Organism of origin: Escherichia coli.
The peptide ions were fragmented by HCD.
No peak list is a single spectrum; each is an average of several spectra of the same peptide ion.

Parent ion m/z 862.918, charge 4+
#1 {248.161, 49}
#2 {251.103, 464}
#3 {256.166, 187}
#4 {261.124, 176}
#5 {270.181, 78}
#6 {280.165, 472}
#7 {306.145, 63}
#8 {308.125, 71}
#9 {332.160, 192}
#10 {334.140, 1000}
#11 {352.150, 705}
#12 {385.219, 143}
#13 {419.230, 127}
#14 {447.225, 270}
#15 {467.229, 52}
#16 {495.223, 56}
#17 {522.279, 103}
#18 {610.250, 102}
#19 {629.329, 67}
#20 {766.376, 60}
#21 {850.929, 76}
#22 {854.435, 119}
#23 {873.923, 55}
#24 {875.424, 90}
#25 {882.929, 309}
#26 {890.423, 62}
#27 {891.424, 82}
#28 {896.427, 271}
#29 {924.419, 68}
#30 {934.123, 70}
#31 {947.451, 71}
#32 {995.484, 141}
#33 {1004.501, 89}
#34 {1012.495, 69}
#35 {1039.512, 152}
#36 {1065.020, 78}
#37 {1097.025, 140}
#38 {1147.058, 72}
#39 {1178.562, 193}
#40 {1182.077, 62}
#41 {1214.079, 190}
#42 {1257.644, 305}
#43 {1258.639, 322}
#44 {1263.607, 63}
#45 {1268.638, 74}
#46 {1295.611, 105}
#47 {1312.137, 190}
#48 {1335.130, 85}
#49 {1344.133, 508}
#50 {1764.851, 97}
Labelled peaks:
248.161 → y2 +TK
385.219 → y3 +H
522.279 → y4 +H
1012.495 → y8
1268.638 → y10 +KQ
1764.851 → y14
882.929 → y14²⁺
947.451 → y15²⁺ +E
1039.512 → y17²⁺ +AL
1097.025 → y18²⁺ +D
1178.562 → y19²⁺ +Y
1214.079 → y20²⁺ +A
1295.611 → y21²⁺ +Y
1344.133 → y22²⁺ +P
896.427 → y22³⁺
934.123 → y23³⁺ +L
995.484 → y25³⁺ +PS
251.103 → b2 +SY
352.150 → b3 +T
850.929 → y14-CH4SO²⁺
873.923 → y14-H2O²⁺
1065.020 → y18-CH4SO²⁺
1182.077 → y20-CH4SO²⁺
1263.607 → y21-CH4SO²⁺
1312.137 → y22-CH4SO²⁺
1335.130 → y22-H2O²⁺
334.140 → b3-H2O
447.225 → b4-H2O
1004.501 → b9-H2O
261.124 → internal-PY
332.160 → internal-PYA
495.223 → internal-PYAY
610.250 → internal-PYAYD
629.329 → internal-PSLPYA
Candidate: SYTLPSLPYAYDALEPHFDKQTM[Oxidation]EIHHTK (very strong, 99%)
Chemical formula: C157H230N38O48S | Theoretical neutral mass: 3447.6445 Da | Bond coverage: 17 of 28 | From protein: Superoxide dismutase [Mn] (sodA, P00448) | Location: 2-30 | Taxon: Escherichia coli